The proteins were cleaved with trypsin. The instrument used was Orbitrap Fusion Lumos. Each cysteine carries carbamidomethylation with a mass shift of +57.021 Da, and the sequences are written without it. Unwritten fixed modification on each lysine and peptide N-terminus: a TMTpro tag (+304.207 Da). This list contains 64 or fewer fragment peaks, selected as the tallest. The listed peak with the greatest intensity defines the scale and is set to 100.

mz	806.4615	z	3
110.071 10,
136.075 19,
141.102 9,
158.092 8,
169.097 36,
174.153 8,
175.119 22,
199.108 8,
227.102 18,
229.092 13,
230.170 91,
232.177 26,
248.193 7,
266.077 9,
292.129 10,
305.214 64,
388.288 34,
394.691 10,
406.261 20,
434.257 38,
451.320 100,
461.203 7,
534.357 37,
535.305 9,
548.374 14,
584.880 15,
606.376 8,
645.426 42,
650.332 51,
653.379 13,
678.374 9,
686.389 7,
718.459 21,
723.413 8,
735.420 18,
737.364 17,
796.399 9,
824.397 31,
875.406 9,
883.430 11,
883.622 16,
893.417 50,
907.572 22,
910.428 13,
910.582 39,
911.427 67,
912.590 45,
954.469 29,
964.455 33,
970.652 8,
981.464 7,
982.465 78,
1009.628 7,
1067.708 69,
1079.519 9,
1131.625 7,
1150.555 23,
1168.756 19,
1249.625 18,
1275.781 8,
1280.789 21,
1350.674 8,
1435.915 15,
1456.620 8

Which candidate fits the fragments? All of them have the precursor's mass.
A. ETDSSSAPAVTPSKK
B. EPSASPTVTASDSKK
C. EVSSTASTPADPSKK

Option A, ETDSSSAPAVTPSKK. Counting the matched b and y ions gives 20 for A, 4 for B and 7 for C.

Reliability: confident
Assignments:
int. AP-CO	141.102
int. AP	169.097
int. TP	199.108
cleaved tag	305.214
a1	406.261
b1	434.257
y1	451.320
y4++	534.357
b2	535.305
y5++	584.880
b3	650.332
y8++	718.459
b4	737.364
a5	796.399
b5	824.397
a6	883.430
y2	883.622
b6-H2O	893.417
b6	911.427
a7	954.469
b7-H2O	964.455
y3	970.652
b7	982.465
y4	1067.708
b8	1079.519
b9	1150.555
y5	1168.756
b10	1249.625
b11	1350.674
y8	1435.915